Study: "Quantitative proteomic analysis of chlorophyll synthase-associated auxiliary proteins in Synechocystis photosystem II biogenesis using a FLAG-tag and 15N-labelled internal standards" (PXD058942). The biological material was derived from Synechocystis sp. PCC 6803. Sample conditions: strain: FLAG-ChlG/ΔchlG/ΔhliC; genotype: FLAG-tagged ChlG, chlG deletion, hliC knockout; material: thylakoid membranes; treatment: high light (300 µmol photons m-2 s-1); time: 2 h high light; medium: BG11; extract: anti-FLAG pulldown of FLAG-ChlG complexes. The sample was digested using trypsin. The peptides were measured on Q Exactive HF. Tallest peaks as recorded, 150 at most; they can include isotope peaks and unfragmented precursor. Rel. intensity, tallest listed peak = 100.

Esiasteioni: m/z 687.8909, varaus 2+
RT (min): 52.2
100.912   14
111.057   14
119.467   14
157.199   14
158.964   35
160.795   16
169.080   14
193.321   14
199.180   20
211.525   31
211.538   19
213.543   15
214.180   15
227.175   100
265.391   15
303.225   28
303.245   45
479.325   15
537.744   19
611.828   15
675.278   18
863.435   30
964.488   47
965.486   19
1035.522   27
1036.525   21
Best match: LLLATGSNPLGYR
Chance of being right: 0.90
Backbone bonds with an ion: 4 of 12; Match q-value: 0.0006; From protein: Sll0586 protein (sll0586, Q55864); Protein's organism: Synechocystis sp.; Measured neutral mass: 1373.767 Da; Residues whose order the peaks leave open: G6-R13
Fragment assignments: b2 = 227.175 | y9 = 964.488 | y8 = 863.435 | y10 = 1035.522 | y10 iso1 = 1036.525 | a2 = 199.180 | y9 iso1 = 965.486